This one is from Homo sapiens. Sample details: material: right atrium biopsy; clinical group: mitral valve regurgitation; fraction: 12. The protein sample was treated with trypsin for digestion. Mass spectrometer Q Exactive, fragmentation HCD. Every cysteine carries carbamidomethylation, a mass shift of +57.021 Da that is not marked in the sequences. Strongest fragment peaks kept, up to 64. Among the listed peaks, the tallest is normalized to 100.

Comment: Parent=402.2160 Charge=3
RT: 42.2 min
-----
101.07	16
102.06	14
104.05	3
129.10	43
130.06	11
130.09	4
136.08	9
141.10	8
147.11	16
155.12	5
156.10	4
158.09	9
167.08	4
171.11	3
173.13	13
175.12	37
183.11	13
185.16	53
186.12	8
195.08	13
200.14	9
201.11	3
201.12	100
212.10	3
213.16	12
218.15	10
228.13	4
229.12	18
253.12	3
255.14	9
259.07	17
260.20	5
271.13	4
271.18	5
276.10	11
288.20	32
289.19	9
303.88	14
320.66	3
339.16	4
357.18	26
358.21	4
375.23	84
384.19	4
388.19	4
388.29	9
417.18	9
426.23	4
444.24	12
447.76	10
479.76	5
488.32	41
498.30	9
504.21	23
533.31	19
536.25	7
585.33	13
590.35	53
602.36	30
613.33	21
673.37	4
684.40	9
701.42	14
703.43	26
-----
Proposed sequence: DLQM(+15.99)VNISLR - almost certain
Modifications: oxidation on M4; Formula: C50H89N15O17S; Theoretical neutral mass: 1203.6282 Da; Precursor mass error: -1.6 ppm; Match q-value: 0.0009; From protein: Prohibitin-2 (PHB2, Q99623); Protein positions: 98-107; Measured neutral mass: 1203.626 Da; Order not fixed by the main ion series: D1-L2
Ions assigned:
mz,ion
101.07,Imm-Q
104.05,Imm-M
158.09,y1-17
175.12,y1
200.14,int NI-28
201.12,a2
228.13,int NI
229.12,b2
271.18,y2-17
276.10,int QM(+15.99)
288.20,y2
339.16,b3-18
357.18,b3
358.21,y3-17
375.23,y3
479.76,y8-18^2+
488.32,y4
504.21,b4
585.33,y5-17
602.36,y5
684.40,y6-17
701.42,y6